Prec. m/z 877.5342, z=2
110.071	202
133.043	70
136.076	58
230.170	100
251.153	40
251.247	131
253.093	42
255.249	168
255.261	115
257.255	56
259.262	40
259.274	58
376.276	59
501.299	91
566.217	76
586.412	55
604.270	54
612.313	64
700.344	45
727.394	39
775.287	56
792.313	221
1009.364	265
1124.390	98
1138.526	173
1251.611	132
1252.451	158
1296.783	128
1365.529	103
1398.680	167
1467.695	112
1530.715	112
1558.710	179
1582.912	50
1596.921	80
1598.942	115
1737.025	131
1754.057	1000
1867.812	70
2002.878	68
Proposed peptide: [+229.1629]-LDNRPTELPIK[+229.1629]
Match confidence: high, 90%
Modified residues: a TMT 6/10/11-plex tag on the N-terminus and a TMT 6/10/11-plex tag on K11
Monoisotopic mass: 1753.0504 Da
Error: +2.0 ppm
Explained intensity: 27%
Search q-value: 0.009
Organism: Mytilus galloprovincialis
Measured neutral mass: 1753.054 Da
Peak assignments:
- whole tag, 230.170
- y1+, 376.276
- y3+, 586.412
- y9+, 1296.783
- prec+, 1754.057

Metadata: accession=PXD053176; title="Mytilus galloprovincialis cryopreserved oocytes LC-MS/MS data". The sample was obtained from Mytilus galloprovincialis. The study tests how two cryoprotectants, dimethyl sulfoxide and ethylene glycol, affect Mediterranean mussel oocytes, either alone with flash freezing or followed by monitored slow freezing, against seawater controls. Oocytes from four females were split into five treatments. The 20 samples were TMT-labelled and pooled, so each run holds a mix of conditions. Protease: trypsin. Instrument: LTQ Orbitrap Elite.